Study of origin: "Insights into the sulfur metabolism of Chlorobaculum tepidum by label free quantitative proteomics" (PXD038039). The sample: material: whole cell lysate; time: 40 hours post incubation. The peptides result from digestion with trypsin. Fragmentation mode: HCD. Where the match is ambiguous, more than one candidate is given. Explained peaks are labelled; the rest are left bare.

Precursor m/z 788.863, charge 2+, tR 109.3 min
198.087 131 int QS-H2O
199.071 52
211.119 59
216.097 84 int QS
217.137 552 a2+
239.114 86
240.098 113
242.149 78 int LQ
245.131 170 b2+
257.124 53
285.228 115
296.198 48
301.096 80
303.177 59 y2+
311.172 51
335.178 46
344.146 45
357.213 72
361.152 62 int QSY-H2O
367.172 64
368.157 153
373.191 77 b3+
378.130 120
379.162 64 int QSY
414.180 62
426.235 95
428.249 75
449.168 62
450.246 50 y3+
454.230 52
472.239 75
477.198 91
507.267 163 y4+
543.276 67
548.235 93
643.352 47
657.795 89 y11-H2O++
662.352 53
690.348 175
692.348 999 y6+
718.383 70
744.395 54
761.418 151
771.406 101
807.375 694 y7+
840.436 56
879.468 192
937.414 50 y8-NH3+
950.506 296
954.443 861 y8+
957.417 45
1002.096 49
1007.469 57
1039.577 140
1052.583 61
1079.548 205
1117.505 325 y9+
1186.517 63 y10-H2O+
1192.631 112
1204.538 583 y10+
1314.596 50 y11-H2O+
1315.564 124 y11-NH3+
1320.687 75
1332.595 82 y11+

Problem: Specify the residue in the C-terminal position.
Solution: R = arginine.

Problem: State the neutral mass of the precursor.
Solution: 1575.711 Da, where the mass equals 2 times (m/z − 1.00728).

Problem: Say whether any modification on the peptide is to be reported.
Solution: Yep: deamidation on N7.

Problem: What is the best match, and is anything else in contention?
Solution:
1) MLQSYFN(deam)GQGFQR (0.99)

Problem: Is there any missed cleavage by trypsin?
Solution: Zero.

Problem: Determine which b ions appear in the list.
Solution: b2 and b3.

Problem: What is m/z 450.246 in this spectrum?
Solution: The ion y3+ accounts for m/z 450.246: the last 3 residues (FQR), charge 1+.

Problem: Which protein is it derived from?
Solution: Magnesium protoporphyrin IX methyltransferase (bchM, Q8KB38), residues 14 to 26.